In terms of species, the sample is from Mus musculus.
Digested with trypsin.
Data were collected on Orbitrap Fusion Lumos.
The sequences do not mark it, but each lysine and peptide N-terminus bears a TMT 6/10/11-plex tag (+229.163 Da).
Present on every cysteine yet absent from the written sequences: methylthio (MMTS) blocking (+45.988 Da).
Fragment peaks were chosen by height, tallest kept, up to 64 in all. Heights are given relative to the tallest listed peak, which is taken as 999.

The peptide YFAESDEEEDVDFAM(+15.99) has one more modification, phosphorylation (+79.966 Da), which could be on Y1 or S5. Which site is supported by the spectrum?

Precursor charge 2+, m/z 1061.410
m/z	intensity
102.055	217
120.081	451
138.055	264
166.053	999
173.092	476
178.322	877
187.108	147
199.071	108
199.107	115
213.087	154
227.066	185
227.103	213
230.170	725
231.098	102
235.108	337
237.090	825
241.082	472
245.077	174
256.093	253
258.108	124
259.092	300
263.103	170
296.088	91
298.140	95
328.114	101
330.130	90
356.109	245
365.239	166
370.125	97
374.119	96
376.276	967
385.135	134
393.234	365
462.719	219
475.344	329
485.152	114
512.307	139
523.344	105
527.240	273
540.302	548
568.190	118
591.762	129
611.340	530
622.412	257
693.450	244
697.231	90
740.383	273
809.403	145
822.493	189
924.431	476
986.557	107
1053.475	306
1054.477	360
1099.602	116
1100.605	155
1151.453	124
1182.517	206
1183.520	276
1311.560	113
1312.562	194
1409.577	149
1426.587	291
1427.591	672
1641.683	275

Localization to S5 is in line with b1 at 393.234, b2 at 540.302 and b3 at 611.340; localization to Y1 is not. YFAES(+79.97)DEEEDVDFAM(+15.99), modified at S5.

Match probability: 0.99
Peak labels: 166.053: y1, 237.090: y2, 393.234: b1, 540.302: b2, 611.340: b3, 740.383: b4, 1151.453: b7, 173.092: y2-CH4SO, 809.403: b5-H3PO4, 924.431: b6-H3PO4, 1053.475: b7-H3PO4, 1182.517: b8-H3PO4, 1311.560: b9-H3PO4, 1426.587: b10-H3PO4, 365.239: a1, 512.307: a2, 330.130: internal DVD, 356.109: internal DEE-H2O, 374.119: internal DEE, 102.055: imm. E, 120.081: imm. F, 230.170: cleaved tag, 1054.477: b7-H3PO4 isotope, 1183.520: b8-H3PO4 isotope